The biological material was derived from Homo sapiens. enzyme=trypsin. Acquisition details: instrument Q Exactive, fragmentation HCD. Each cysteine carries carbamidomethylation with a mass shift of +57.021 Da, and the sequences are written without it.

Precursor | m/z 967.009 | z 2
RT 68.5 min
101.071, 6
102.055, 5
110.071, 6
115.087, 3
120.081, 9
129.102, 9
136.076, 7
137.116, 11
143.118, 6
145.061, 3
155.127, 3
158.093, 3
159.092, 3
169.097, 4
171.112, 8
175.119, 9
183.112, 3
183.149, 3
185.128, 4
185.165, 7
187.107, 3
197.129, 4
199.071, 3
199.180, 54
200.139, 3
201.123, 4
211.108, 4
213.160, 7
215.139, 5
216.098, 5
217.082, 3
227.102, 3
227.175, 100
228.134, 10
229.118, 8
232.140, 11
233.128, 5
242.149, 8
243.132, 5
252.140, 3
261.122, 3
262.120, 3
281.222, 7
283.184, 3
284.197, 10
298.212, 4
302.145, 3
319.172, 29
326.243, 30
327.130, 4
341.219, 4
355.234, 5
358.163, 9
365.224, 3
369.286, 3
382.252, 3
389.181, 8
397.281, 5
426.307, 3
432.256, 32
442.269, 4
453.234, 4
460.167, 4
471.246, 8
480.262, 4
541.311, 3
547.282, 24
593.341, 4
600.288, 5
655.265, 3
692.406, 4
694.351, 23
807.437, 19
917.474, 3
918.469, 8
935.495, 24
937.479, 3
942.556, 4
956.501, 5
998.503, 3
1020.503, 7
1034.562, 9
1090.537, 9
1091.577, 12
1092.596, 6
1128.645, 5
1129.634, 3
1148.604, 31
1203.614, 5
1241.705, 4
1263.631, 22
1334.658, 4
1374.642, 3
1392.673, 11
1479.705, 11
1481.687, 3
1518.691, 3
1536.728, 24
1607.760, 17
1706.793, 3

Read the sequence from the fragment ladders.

The precursor at m/z 967.009 with charge 2+ has a neutral mass of 1932.003 Da.

y ladder as read from the C-terminus, with water plus a proton (19.018) as the base:
y1 175.119: +156.101 = R
y2 232.140: +57.021 = G
y3 319.172: +87.032 = S
y4 432.256: +113.084 = L/I
y5 547.282: +115.026 = D
y6 694.351: +147.069 = F
y7 807.437: +113.086 = L/I
y8 935.495: +128.058 = Q
y9 1034.562: +99.067 = V
y10 1091.577: +57.015 = G
y11 1148.604: +57.027 = G
y12 1263.631: +115.027 = D
y13 1392.673: +129.042 = E
y14 1479.705: +87.032 = S
y15 1536.728: +57.023 = G
y16 1607.760: +71.032 = A
Remaining mass between the last y ion and MH+: 325.25 = a gap of unknown composition

We read the b series from the N-terminus, starting from a proton (1.007):
b2 227.175: +226.168 = maybe L/I + L/I
b3 326.243: +99.068 = V
b4 397.281: +71.038 = A

Combined: [226.168]VAGSEDGGVQLFDLSGR. These steps give only the mass of each gap. Mass does not tell L from I, so L stands for either.

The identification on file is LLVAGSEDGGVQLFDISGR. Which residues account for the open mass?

226.168 Da is LL, whose residues add up to 226.168.
Whole peptide: calculated 1931.995 Da, measured 1932.003.

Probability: 0.99
Fragment assignments: y1+ at 175.119; y2+ at 232.140; y3+ at 319.172; y4+ at 432.256; y5+ at 547.282; y6+ at 694.351; y7+ at 807.437; y8+ at 935.495; y9+ at 1034.562; y10+ at 1091.577; y11+ at 1148.604; y12+ at 1263.631; y13+ at 1392.673; y14+ at 1479.705; y15+ at 1536.728; y16+ at 1607.760; b2+ at 227.175; b3+ at 326.243; b4+ at 397.281; y1-NH3+ at 158.093; y3-NH3+ at 302.145; y8-H2O+ at 917.474; y8-NH3+ at 918.469; a2+ at 199.180; a4+ at 369.286; int. VA-CO at 143.118; int. GS at 145.061; int. VA at 171.112; int. IS-H2O at 183.112; int. LV-CO at 185.165; int. SE-H2O at 199.071; int. VQ-CO at 200.139; int. IS at 201.123; int. LV at 213.160; int. AGS at 216.098; int. SE at 217.082; int. VQ at 228.134; int. DI at 229.118; int. QL at 242.149; int. LVA at 284.197; int. VQL at 341.219; immonium Q at 101.071; immonium E at 102.055; immonium F at 120.081